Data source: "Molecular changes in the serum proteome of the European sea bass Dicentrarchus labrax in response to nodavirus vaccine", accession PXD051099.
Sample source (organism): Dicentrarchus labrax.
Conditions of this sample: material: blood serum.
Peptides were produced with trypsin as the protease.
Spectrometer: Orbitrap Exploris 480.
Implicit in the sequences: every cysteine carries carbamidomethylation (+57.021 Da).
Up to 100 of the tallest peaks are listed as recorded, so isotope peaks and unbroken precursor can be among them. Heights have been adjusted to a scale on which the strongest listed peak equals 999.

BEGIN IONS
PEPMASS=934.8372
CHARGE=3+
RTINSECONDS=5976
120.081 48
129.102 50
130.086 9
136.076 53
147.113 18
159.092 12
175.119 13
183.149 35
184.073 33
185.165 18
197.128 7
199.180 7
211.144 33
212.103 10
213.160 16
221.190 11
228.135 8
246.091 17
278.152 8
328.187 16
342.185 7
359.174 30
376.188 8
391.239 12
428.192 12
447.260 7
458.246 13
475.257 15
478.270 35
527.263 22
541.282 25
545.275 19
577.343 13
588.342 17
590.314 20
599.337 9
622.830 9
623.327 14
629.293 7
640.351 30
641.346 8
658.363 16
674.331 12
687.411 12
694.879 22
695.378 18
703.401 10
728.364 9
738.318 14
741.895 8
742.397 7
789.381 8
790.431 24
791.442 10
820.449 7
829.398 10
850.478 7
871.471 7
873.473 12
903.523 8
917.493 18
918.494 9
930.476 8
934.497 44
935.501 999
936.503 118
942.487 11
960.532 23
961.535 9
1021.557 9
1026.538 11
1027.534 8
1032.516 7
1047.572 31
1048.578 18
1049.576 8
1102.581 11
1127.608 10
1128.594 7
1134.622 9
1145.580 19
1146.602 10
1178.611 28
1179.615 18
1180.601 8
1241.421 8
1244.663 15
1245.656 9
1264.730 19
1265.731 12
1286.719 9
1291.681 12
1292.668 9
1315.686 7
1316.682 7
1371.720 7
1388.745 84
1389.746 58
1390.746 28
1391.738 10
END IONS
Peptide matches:
* VLDFIVDASANVAVPLMSGLSISENIK, secure, 99%
Modifications: none | Formula: C125H208N30O40S | Calculated monoisotopic mass: 2801.4885 Da | Explained intensity: 28% | Bonds covered: 19 of 26 | Protein: Vitellogenin domain-containing protein (pum2, A0A8C4GTF6) | Residues: 2248-2274 | Organism: Dicentrarchus labrax
Peak identities: 147.11 [y1]; 590.31 [y5]; 703.40 [y6]; 790.43 [y7]; 903.52 [y8]; 960.53 [y9]; 1047.57 [y10]; 1178.61 [y11]; 1291.68 [y12]; 1388.75 [y13]; 694.88 [y13 2+]; 213.16 [b2]; 328.19 [b3]; 475.26 [b4]; 588.34 [b5]; 687.41 [b6]; 873.47 [b8]; 1145.58 [b11]; 1244.66 [b12]; 1315.69 [b13]; 129.10 [y1-H2O]; 130.09 [y1-NH3]; 1371.72 [y13-NH3]; 820.45 [y16-H2O 2+]; 942.49 [b9-H2O]; 185.17 [a2]; 447.26 [a4]; 342.19 [internal-PLM]; 376.19 [internal-LDF]; 120.08 [imm F]; 695.38 [y13 2+ isotope]; 791.44 [y7 isotope]; 961.54 [y9 isotope]; 1048.58 [y10 isotope]; 1049.58 [y10 2nd isotope]; 1179.62 [y11 isotope]; 1245.66 [b12 isotope]; 1316.68 [b13 isotope]; 1389.75 [y13 isotope]; 1390.75 [y13 2nd isotope]; 1391.74 [y13 3rd isotope]